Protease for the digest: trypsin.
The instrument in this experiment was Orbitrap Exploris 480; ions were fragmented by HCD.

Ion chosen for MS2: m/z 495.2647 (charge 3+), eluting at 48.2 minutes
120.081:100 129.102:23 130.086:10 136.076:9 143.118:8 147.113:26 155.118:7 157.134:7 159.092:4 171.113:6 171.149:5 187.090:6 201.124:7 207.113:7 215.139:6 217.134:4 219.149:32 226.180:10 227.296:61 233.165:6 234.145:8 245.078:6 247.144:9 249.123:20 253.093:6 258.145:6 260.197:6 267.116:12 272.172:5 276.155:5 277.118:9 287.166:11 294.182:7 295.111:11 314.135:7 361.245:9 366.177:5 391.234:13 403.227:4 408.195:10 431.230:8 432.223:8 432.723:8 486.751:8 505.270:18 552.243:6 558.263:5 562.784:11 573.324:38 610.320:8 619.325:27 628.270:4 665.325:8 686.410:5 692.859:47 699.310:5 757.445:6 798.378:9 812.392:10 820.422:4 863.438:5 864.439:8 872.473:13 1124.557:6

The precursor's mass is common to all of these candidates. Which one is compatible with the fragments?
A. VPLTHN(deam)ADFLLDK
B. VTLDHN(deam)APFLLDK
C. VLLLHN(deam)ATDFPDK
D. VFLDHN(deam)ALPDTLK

D
The counts of b and y ions that match are 2 for A, 3 for B, 2 for C and 15 for D.

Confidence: secure, 99%
Annotation: imm. F at 120.081; y(1)-H2O at 129.102; y(1)-NH3 at 130.086; y(1) at 147.113; internal-TL at 215.139; a(2) at 219.149; b(2) at 247.144; internal-DH at 253.093; y(2) at 260.197; y(5)^2+ at 287.166; internal-PDT at 314.135; y(3) at 361.245; internal-LDH at 366.177; y(9)^2+ at 505.270; y(10)^2+ at 562.784; y(5) at 573.324; y(11)-H2O^2+ at 610.320; y(11)^2+ at 619.325; y(6) at 686.410; y(12)^2+ at 692.859; y(7) at 757.445; b(7) at 798.378; y(8) at 872.473; y(10) at 1124.557